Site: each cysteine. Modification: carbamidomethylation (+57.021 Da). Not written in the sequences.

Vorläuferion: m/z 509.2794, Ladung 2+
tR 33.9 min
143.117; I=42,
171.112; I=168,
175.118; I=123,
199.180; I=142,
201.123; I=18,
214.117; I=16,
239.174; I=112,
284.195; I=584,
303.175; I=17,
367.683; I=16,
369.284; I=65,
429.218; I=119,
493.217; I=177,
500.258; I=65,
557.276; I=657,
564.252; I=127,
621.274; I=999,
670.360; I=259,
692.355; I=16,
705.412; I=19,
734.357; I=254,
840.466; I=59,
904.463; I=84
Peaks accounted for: {"y1+ +R": 175.118, "y5+": 493.217, "y6+ +A": 564.252, "y7+ +G": 621.274, "y8+ +I": 734.357, "y8++": 367.683, "y10+ +GL": 904.463, "b2+ +IG": 171.112, "b3+ +L": 284.195, "y5-CH4SO+": 429.218, "y6-CH4SO+": 500.258, "y7-CH4SO+": 557.276, "y8-CH4SO+": 670.360, "y10-CH4SO+": 840.466, "a2+": 143.117}
Candidate peptides:
1. IGLIGAGGM(ox)GR (99%)
PTMs: oxidation on M9
Theoretical neutral mass: 1016.5437 Da
Precursor error: +0.5 ppm
Matched intensity: 90%
Residues the ladder does not order: G7-G10

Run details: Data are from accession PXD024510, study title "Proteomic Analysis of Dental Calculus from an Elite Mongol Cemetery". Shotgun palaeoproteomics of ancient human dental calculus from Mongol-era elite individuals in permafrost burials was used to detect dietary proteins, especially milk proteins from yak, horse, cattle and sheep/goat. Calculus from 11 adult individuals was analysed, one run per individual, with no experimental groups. Dental calculus demineralised and proteins extracted by SP3 modified for calculus, trypsin digestion; nanoLC on C18 HSS T3 column, Q Exactive or Q Exactive HF, data-dependent top-12 HCD. The sample: organism: Homo sapiens; material: dental calculus (archaeological); extract: SP3 protein extraction, trypsin digest. Proteolytic enzyme: trypsin.